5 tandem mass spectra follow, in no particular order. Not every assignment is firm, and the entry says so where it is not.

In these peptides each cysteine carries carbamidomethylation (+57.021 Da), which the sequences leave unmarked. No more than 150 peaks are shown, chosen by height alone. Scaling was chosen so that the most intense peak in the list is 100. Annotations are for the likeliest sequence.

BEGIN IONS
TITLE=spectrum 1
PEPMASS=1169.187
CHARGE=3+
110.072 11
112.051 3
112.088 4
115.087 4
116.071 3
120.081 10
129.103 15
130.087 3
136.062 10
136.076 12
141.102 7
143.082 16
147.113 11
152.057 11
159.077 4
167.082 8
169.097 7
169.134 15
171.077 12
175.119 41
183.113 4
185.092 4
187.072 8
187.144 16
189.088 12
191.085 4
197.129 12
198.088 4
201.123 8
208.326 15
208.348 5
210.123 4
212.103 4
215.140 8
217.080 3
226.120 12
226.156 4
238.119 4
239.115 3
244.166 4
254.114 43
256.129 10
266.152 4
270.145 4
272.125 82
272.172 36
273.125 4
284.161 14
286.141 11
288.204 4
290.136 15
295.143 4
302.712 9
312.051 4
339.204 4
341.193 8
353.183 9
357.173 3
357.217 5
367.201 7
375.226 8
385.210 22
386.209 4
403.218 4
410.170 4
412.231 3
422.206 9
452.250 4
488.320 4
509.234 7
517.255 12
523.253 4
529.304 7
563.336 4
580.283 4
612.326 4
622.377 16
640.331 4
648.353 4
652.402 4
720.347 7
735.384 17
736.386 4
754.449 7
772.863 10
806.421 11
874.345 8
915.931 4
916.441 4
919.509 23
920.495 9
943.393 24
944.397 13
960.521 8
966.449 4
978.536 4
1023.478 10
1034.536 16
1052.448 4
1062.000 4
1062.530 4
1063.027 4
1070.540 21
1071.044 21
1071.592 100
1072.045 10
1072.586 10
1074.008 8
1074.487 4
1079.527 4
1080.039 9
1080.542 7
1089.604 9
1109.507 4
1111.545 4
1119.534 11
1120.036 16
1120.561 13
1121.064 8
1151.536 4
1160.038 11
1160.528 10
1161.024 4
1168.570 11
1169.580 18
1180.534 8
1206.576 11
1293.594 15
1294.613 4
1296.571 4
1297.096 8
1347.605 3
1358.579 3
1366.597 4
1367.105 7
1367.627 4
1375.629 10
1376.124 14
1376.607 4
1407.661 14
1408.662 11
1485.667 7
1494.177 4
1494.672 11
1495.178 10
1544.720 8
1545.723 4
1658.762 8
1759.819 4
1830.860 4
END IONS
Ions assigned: 175.119 -> y1 | 288.204 -> y2 | 488.320 -> y4 | 648.353 -> y5 | 735.384 -> y6 | 806.421 -> y7 | 919.509 -> y8 | 1034.536 -> y9 | 1206.576 -> y11 | 1407.661 -> y13 | 1544.720 -> y14 | 772.863 -> y14^2 | 1658.762 -> y15 | 1759.819 -> y16 | 1830.860 -> y17 | 915.931 -> y17^2 | 966.449 -> y18^2 | 1023.478 -> y19^2 | 1074.008 -> y20^2 | 1109.507 -> y21^2 | 1160.038 -> y22^2 | 1375.629 -> y27^2 | 189.088 -> b2 | 290.136 -> b3 | 403.218 -> b4 | 1151.536 -> y22-NH3^2 | 171.077 -> b2-H2O | 272.125 -> b3-H2O | 385.210 -> b4-H2O | 375.226 -> a4 | 110.072 -> immonium H | 112.088 -> immonium R-NH3 | 736.386 -> y6 iso1 | 916.441 -> y17^2 iso1 | 1376.124 -> y27^2 iso1 | 1408.662 -> y13 iso1 | 1545.723 -> y14 iso1
Proposed peptide: TSTISS(+79.97)VGTGTDTATNTATNHNSGDDLASCTVLR
Estimated confidence: 60%
Competing matches: TSTIS(+79.97)SVGTGTDTATNTATNHNSGDDLASCTVLR (35%)
These differ only in where the modification sits.
Neutral mass: 3504.539 Da

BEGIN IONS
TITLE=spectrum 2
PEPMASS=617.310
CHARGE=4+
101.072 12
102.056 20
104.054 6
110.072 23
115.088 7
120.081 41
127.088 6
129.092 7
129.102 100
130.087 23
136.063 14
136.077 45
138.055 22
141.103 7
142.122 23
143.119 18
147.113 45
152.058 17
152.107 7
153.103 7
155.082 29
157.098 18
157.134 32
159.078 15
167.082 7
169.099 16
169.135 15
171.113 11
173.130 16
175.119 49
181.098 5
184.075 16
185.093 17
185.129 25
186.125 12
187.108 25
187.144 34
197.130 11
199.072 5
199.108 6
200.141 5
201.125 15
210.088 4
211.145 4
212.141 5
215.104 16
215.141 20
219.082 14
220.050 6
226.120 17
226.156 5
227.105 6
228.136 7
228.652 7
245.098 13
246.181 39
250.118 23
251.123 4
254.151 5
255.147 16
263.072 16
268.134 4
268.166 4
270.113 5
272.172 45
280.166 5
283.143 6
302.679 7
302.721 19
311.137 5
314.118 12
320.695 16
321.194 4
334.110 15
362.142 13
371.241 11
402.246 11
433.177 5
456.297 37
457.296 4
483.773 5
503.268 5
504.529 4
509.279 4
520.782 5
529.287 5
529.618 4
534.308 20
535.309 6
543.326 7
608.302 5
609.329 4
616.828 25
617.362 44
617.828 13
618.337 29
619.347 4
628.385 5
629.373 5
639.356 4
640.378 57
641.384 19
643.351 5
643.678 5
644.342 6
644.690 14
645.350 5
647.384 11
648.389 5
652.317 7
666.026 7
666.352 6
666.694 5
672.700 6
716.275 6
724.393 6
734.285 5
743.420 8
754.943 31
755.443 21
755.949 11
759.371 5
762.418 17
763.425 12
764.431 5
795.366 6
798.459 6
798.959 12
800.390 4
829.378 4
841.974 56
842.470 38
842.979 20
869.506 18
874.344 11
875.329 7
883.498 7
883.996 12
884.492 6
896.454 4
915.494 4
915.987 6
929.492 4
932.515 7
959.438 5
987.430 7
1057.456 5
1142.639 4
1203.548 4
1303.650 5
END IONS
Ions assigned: 175.119 -> y1 | 456.297 -> y4 | 228.652 -> y4^2 | 543.326 -> y5 | 272.172 -> y5^2 | 640.378 -> y6 | 320.695 -> y6^2 | 1142.639 -> y11 | 754.943 -> y14^2 | 798.459 -> y15^2 | 841.974 -> y16^2 | 915.494 -> y17^2 | 215.141 -> b2 | 883.498 -> y17-CH4SO^2 | 197.130 -> b2-H2O | 254.151 -> b3-H2O | 187.144 -> a2 | 503.268 -> internal-PGYGK | 104.054 -> immonium M | 136.077 -> immonium Y | 321.194 -> y6^2 iso1 | 457.296 -> y4 iso1 | 641.384 -> y6 iso1 | 755.443 -> y14^2 iso1 | 755.949 -> y14^2 iso2 | 842.470 -> y16^2 iso1 | 842.979 -> y16^2 iso2 | 883.996 -> y17-CH4SO^2 iso1 | 884.492 -> y17-CH4SO^2 iso2
Proposed peptide: LTGTS(+79.97)PM(+15.99)SSPIRPGYGKPSPLAR
Estimated confidence: 80%
Competing matches: LTGT(+79.97)SPM(+15.99)SSPIRPGYGKPSPLAR (10%)
These differ only in where the modification sits.
Neutral mass: 2465.211 Da

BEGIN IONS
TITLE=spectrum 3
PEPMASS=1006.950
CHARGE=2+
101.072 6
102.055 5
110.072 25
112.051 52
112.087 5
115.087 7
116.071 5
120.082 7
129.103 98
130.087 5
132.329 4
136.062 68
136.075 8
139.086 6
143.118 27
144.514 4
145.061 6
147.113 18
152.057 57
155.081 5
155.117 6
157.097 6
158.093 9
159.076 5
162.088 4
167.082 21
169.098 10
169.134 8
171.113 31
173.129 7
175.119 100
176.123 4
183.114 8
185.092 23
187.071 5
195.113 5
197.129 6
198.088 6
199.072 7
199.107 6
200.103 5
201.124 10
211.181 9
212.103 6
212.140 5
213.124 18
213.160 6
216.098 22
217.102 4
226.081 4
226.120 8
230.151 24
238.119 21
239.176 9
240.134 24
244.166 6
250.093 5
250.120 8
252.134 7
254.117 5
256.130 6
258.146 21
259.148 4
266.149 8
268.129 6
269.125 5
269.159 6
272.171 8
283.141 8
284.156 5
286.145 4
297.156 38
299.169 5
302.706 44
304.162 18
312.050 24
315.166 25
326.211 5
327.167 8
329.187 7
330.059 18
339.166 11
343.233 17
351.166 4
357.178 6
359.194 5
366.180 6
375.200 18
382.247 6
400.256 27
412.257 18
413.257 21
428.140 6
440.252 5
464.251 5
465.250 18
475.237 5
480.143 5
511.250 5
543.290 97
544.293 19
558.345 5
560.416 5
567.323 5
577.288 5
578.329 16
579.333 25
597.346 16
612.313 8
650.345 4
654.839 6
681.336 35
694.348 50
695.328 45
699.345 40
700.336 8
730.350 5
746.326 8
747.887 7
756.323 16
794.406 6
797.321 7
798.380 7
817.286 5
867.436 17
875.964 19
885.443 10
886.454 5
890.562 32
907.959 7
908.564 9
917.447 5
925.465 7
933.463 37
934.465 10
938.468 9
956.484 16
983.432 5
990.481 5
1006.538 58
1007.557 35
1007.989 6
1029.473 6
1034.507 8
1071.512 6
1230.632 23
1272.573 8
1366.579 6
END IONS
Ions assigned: 175.119 -> y1 | 304.162 -> y2 | 375.200 -> y3 | 543.290 -> y5 | 797.321 -> y7 | 171.113 -> b2 | 258.146 -> b3 | 315.166 -> b4 | 158.093 -> y1-NH3 | 612.313 -> y6-H3PO4 | 699.345 -> y7-H3PO4 | 885.443 -> y9-H3PO4 | 956.484 -> y10-H3PO4 | 1071.512 -> y11-H3PO4 | 1272.573 -> y13-H3PO4 | 240.134 -> b3-H2O | 297.156 -> b4-H2O | 143.118 -> a2 | 230.151 -> a3 | 101.072 -> immonium Q | 102.055 -> immonium E | 112.087 -> immonium R-NH3 | 176.123 -> y1 iso1 | 259.148 -> b3 iso1 | 544.293 -> y5 iso1 | 886.454 -> y9-H3PO4 iso1
Proposed peptide: GLSGLSQSNDASVSS(+79.97)PAAER
Estimated confidence: 95%
Competing matches: GLSGLSQSNDASVS(+79.97)SPAAER (5%)
These differ only in where the modification sits.
Modifications: phosphorylation on S15
Monoisotopic mass: 2011.8848 Da
Neutral mass: 2011.885 Da

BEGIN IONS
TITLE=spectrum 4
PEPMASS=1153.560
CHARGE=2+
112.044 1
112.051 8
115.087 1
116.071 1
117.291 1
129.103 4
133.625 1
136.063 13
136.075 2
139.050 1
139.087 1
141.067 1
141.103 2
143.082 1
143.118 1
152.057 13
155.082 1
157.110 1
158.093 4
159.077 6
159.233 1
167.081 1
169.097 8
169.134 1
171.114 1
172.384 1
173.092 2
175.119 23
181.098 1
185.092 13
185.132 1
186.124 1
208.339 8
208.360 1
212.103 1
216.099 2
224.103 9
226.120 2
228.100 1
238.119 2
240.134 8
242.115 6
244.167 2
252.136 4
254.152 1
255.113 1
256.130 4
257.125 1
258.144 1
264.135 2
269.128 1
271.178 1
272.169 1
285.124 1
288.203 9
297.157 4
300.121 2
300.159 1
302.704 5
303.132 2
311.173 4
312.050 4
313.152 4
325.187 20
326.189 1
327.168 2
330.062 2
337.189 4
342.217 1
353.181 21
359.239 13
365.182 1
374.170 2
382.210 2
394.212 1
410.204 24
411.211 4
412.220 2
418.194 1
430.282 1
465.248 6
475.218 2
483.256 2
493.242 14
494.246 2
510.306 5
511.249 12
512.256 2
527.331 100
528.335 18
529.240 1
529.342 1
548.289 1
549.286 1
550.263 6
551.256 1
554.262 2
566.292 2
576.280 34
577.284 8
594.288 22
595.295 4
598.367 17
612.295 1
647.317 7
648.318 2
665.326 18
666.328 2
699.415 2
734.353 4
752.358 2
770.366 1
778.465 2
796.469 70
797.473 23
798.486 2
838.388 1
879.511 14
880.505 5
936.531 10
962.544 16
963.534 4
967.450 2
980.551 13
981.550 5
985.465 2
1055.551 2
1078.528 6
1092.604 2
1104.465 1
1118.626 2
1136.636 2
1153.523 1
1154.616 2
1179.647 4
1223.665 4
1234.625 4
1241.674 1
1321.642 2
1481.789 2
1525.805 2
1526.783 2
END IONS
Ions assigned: 175.119 -> y1 | 288.203 -> y2 | 359.239 -> y3 | 430.282 -> y4 | 527.331 -> y5 | 598.367 -> y6 | 699.415 -> y7 | 796.469 -> y8 | 1078.528 -> y10 | 1234.625 -> y12 | 1321.642 -> y13 | 353.181 -> b4 | 410.204 -> b5 | 511.249 -> b6 | 612.295 -> b7 | 770.366 -> b9 | 985.465 -> b11 | 157.110 -> y1-H2O | 158.093 -> y1-NH3 | 271.178 -> y2-NH3 | 342.217 -> y3-NH3 | 510.306 -> y5-NH3 | 778.465 -> y8-H2O | 879.511 -> y9-H3PO4 | 980.551 -> y10-H3PO4 | 1136.636 -> y12-H3PO4 | 1223.665 -> y13-H3PO4 | 1525.805 -> y16-H3PO4 | 493.242 -> b6-H2O | 594.288 -> b7-H2O | 665.326 -> b8-H2O | 752.358 -> b9-H2O | 967.450 -> b11-H2O | 155.082 -> a2 | 212.103 -> a3 | 325.187 -> a4 | 382.210 -> a5 | 483.256 -> a6 | 115.087 -> internal-AA-CO | 141.067 -> internal-GT-H2O | 141.103 -> internal-AP-CO | 143.082 -> internal-AA | 143.118 -> internal-GL-CO | 159.077 -> internal-GT | 169.097 -> internal-AP | 171.114 -> internal-GL | 173.092 -> internal-TA | 216.099 -> internal-NT | 240.134 -> internal-APA | 258.144 -> internal-GVT | 303.132 -> internal-SNT | 311.173 -> internal-APAA | 374.170 -> internal-TASN | 326.189 -> a4 iso1 | 411.211 -> b5 iso1 | 494.246 -> b6-H2O iso1 | 512.256 -> b6 iso1 | 528.335 -> y5 iso1 | 529.342 -> y5 iso2 | 595.295 -> b7-H2O iso1 | 666.328 -> b8-H2O iso1 | 797.473 -> y8 iso1 | 981.550 -> y10-H3PO4 iso1
Proposed peptide: (-17.03)-QAGLGTTASNTSGVTT(+79.97)PTAPAAIR
Estimated confidence: 85%
Competing matches: (-17.03)-QAGLGTTASNTSGVT(+79.97)TPTAPAAIR (15%)
These differ only in where the modification sits.
Modifications: cyclisation to pyroglutamate on the N-terminus and phosphorylation on T16
Monoisotopic mass: 2305.0951 Da
Neutral mass: 2305.105 Da

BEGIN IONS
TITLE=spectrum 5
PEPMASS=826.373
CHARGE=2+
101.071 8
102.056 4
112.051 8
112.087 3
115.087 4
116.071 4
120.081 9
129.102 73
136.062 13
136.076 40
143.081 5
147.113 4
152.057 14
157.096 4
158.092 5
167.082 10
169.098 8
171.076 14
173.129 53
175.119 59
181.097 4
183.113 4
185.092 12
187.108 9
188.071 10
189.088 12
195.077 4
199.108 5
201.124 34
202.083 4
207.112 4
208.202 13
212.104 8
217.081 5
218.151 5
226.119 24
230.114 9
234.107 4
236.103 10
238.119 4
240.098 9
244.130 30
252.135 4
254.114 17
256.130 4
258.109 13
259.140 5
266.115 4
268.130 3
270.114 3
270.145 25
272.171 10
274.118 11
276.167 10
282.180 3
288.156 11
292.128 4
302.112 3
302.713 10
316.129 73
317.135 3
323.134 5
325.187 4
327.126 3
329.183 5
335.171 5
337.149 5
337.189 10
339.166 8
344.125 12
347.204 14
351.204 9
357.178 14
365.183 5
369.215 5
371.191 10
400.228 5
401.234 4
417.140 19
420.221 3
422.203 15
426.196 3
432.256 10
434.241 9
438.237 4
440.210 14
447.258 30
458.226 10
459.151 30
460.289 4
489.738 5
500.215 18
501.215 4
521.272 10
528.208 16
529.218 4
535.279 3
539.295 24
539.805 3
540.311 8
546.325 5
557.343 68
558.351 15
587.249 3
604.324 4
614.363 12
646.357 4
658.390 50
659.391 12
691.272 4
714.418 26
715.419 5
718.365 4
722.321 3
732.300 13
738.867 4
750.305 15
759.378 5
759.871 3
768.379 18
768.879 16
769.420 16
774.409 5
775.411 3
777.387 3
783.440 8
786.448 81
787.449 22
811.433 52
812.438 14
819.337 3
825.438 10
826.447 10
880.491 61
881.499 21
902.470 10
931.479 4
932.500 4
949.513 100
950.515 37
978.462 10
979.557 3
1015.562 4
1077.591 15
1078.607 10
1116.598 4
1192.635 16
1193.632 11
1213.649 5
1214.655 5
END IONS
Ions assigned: 175.119 -> y1 | 276.167 -> y2 | 347.204 -> y3 | 460.289 -> y4 | 557.343 -> y5 | 658.390 -> y6 | 786.448 -> y7 | 949.513 -> y8 | 1192.635 -> y10 | 158.092 -> y1-NH3 | 259.140 -> y2-NH3 | 540.311 -> y5-NH3 | 769.420 -> y7-NH3 | 777.387 -> parent-H3PO4^2 | 282.180 -> internal-PLA | 521.272 -> internal-KYQT | 101.071 -> immonium Q | 112.087 -> immonium R-NH3 | 136.076 -> immonium Y | 558.351 -> y5 iso1 | 659.391 -> y6 iso1 | 787.449 -> y7 iso1 | 950.515 -> y8 iso1 | 1193.632 -> y10 iso1
Proposed peptide: (+42.01)-S(+79.97)SYDKYQTPLATR
Estimated confidence: 60%
Competing matches: (+42.01)-SS(+79.97)YDKYQTPLATR (25%); (+42.01)-SSY(+79.97)DKYQTPLATR (10%)
These differ only in where the modification sits.
Neutral mass: 1650.731 Da

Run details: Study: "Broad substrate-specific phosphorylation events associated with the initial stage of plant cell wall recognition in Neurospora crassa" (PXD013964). The sample analysed here came from Neurospora crassa. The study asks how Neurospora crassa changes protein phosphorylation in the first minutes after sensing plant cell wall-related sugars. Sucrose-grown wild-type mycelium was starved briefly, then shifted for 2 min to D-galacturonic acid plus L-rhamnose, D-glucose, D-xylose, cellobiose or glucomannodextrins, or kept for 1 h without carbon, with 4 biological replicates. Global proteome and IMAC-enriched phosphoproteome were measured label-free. Enzymatic digestion was performed using trypsin. Measured on Q Exactive.